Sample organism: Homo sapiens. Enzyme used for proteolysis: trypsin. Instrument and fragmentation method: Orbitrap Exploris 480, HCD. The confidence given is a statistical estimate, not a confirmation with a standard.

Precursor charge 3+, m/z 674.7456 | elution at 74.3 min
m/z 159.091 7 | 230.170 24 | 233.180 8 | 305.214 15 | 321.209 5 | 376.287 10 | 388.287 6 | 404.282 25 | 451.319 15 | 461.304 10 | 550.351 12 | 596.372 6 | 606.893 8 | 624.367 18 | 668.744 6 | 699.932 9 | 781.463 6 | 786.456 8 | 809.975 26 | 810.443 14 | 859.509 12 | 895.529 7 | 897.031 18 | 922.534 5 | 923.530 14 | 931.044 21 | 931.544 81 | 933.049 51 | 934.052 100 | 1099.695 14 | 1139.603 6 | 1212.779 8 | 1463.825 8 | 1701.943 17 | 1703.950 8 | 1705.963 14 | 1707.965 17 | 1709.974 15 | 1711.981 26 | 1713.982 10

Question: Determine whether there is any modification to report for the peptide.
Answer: Yes, namely a TMTpro tag on the N-terminus, a TMTpro tag on K8 and a TMTpro tag on K9.

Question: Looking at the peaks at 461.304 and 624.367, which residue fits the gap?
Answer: The gap amounts to 163.063; the matching residue is tyrosine (Y) at residue mass 163.063.

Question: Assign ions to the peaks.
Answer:
- y1, 451.319
- y4, 1099.695
- y4++, 550.351
- y5, 1212.779
- y5++, 606.893
- y6++, 699.932
- y7++, 781.463
- y8++, 809.975
- b1, 404.282
- b2, 461.304
- b3, 624.367
- b4, 810.443
- b5, 923.530
- b7, 1139.603
- b8++, 786.456
- a1, 376.287
- a3, 596.372
- a5, 895.529
- p-H2O+++, 668.744
- imm(W), 159.091
- cleaved tag, 305.214

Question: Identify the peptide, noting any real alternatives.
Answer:
#1 [TMTpro]-VGYWLSEK[TMTpro]K[TMTpro] (confidence 99%)

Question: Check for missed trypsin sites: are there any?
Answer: 1 in total, after K8.

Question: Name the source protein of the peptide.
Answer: Inositol-tetrakisphosphate 1-kinase (ITPK1, Q13572), residues 10 to 18.

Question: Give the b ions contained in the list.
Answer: b1, b2, b3, b4, b5, b7 and b8.

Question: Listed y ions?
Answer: y1, y4, y5, y6, y7 and y8.